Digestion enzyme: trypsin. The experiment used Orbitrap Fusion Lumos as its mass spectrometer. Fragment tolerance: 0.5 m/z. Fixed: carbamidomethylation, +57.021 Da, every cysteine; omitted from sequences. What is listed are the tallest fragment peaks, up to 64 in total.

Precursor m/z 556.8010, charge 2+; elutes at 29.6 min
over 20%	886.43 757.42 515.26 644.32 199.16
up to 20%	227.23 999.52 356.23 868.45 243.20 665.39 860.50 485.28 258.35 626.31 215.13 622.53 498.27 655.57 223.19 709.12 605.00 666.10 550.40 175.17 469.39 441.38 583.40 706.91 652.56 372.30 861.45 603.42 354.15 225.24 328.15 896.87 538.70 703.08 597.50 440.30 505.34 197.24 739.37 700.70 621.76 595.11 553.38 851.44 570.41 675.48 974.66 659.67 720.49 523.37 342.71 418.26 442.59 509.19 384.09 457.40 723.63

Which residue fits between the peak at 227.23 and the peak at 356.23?
The spacing of 129.00 matches glutamate (E), whose residue mass is 129.04.

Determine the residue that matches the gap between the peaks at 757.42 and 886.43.
With a residue mass of 129.04, glutamate (E) matches the gap of 129.01.

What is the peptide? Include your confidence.
LLELEPNER
Reliability: 0.99
Other contenders: none in contention

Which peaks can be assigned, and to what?
886.43 is y7, 757.42 is y6, 515.26 is y4, 644.32 is y5, 199.16 is a2, 227.23 is b2, 999.52 is y8, 356.23 is b3, 868.45 is y7-H2O, 258.35 is y4++, 626.31 is y5-H2O, 498.27 is y4-NH3